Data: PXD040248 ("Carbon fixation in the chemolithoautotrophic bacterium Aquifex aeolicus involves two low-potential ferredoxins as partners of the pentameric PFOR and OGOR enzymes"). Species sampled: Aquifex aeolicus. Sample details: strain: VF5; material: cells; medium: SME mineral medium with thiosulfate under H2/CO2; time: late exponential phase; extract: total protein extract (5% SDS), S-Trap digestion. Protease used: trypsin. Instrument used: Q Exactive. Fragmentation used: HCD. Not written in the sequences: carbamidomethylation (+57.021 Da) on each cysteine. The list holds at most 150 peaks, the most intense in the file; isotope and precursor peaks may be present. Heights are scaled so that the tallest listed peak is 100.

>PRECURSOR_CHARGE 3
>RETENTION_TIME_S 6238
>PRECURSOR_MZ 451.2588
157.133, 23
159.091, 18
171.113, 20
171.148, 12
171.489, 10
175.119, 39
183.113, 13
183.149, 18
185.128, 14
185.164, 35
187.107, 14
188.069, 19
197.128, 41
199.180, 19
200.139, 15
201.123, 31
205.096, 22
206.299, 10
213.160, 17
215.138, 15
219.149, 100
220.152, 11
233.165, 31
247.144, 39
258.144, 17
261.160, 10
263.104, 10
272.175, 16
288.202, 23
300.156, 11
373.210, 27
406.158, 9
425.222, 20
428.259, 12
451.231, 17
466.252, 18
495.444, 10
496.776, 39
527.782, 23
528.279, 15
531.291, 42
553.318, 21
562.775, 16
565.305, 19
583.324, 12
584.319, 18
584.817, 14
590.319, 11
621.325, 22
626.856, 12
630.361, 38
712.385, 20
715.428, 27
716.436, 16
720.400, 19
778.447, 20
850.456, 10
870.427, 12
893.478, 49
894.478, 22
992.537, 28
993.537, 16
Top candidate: VFIVDKENFLK
Chance of being right: 0.99
Modified residues: none | Formula: C65H102N14O17 | Explained intensity: 28% | From protein: LpxI family protein (aq_1276, O67312) | Location: 279-289 | Neutral mass: 1350.755 Da | Order taken from the database: K6-E7, N8-K11
Marked peaks: a2 = 219.15, y7 = 893.48, b2 = 247.14, y8²⁺ = 496.78, y8 = 992.54, y7+i = 894.48, y9²⁺ = 553.32, y6 = 778.45, y8+i = 993.54, y10²⁺ = 626.86, a2+i = 220.15, y4²⁺ = 261.16